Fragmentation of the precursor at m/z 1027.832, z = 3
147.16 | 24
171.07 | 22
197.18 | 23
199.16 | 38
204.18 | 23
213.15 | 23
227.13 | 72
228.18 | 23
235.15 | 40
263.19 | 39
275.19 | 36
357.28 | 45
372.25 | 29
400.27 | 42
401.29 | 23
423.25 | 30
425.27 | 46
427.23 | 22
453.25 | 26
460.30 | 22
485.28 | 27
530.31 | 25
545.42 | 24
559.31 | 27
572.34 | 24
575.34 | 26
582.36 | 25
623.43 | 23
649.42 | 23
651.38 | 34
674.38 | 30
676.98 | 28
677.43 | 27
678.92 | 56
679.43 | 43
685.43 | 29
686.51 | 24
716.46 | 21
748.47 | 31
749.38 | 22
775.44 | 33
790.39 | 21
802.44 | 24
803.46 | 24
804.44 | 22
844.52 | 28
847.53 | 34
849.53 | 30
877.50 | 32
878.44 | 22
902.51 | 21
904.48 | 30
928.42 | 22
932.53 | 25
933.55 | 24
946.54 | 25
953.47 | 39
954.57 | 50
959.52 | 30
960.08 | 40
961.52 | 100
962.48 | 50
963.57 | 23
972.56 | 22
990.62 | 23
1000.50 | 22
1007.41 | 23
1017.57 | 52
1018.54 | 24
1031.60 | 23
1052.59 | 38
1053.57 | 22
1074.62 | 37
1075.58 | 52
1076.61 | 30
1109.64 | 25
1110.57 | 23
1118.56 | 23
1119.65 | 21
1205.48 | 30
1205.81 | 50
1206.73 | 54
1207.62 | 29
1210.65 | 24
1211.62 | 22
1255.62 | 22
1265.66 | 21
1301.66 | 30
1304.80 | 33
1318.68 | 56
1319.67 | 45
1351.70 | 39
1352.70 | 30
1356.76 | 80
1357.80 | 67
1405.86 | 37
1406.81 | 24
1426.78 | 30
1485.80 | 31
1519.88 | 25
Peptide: FGPDEMLYVTTGDAVEPELSQNLNSVAGK [high, 90%]
Modifications: none; Molecular formula: C134H209N33O48S; Matched intensity: 20%; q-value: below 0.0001; Organism: Nitrosopumilus maritimus; Residues the ladder does not order: F1-M6, T10-D13, A14-V15, P17-L19, S20-Q21, N22-L23, N24-V26
Fragment matches:
147.16 → y1
204.18 → y2
275.19 → y3
575.34 → y6
802.44 → y8
1017.57 → y10
1356.76 → y13
678.92 → y13++
1485.80 → y14
677.43 → b6
790.39 → b7
953.47 → b8
1052.59 → b9
1426.78 → b13
1000.50 → y10-NH3
1018.54 → y10 iso1
1053.57 → b9 iso1
1357.80 → y13 iso1

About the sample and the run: Species sampled: Nitrosopumilus maritimus SCM1. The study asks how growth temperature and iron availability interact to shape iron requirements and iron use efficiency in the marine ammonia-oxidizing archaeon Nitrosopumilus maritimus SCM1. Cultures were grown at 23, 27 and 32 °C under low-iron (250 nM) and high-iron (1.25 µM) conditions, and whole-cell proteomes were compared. The sample was digested using trypsin. The spectra were recorded on Orbitrap Fusion. Fragment masses are of low resolution, good to about 0.5 m/z.